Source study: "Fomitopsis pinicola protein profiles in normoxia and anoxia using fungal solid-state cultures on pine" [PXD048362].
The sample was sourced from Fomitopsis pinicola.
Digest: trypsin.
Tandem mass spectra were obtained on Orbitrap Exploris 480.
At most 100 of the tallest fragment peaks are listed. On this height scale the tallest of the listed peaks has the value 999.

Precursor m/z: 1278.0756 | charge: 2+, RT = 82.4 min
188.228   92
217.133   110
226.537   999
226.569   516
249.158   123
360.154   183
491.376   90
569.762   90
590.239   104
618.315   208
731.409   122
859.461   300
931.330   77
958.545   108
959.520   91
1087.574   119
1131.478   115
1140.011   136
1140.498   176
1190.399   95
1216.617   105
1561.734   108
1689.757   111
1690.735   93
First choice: LYPFDTDENDEEEVQLNESIR
Estimated confidence: 90%
Mods: none
Elemental formula: C109H163N27O44
Precursor error: +0.8 ppm
Backbone bonds with an ion: 7 of 20
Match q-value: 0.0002
Protein: Cell division/GTP binding protein (DAEQUDRAFT_745065, A0A165QRJ4)
Order not fixed by the main ion series: L1-Y2, P3-E11, N17-R21
Ion assignments: a2 at 249.158, PFD internal at 360.154, y5 at 618.315, y6 at 731.409, y7 at 859.461, y8 at 958.545, y9 at 1087.574, y19-NH3++ at 1131.478, y19++ at 1140.011, y10 at 1216.617